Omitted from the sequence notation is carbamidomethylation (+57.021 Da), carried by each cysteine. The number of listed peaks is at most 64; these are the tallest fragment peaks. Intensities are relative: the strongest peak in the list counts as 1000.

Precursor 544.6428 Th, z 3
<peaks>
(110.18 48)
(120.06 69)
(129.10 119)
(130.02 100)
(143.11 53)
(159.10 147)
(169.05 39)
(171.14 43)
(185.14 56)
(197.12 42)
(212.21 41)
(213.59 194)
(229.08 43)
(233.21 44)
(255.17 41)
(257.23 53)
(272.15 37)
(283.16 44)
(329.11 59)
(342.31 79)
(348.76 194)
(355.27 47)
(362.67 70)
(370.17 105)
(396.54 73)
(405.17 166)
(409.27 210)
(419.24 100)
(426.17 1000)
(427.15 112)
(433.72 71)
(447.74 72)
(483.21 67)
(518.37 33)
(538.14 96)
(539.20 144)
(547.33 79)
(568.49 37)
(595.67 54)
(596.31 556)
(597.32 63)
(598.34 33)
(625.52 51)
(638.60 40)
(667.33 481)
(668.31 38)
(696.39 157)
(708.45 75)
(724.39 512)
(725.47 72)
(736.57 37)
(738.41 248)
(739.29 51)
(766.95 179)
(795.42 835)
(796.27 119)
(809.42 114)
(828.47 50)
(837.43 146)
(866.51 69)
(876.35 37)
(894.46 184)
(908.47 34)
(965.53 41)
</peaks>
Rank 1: VGGRPAWLGAAGLPGPR
How sure: 0.99
Lower-ranked matches: none in contention
Formula: C74H118N24O18; Error: +0.6 ppm; Matched intensity: 76%; Backbone bonds with an ion: 11 of 16; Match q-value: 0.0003; Measured neutral mass: 1630.907 Da; Order not fixed by the main ion series: G2-R4, P5-W7, P16-R17
Peak identities: 272.15 [y2] | 329.11 [y3] | 426.17 [y4] | 213.59 [y4²⁺] | 539.20 [y5] | 596.31 [y6] | 667.33 [y7] | 795.42 [y9] | 908.47 [y10] | 766.95 [y16²⁺] | 370.17 [b4] | 724.39 [b7] | 362.67 [b7²⁺] | 837.43 [b8] | 419.24 [b8²⁺] | 894.46 [b9] | 447.74 [b9²⁺] | 965.53 [b10] | 483.21 [b10²⁺] | 547.33 [b12²⁺] | 409.27 [y4-NH3] | 129.10 [a2] | 696.39 [a7] | 538.14 [b6 or b12-H2O²⁺] | 738.41 [y8 or y15²⁺] | 159.10 [W immonium] | 427.15 [y4 M+1] | 597.32 [y6 M+1] | 668.31 [y7 M+1] | 725.47 [b7 M+1] | 796.27 [y9 M+1]

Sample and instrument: The digesting enzyme was trypsin. Instrument: Orbitrap Fusion Lumos. Low-resolution MS/MS; allow 0.5 m/z on fragment masses.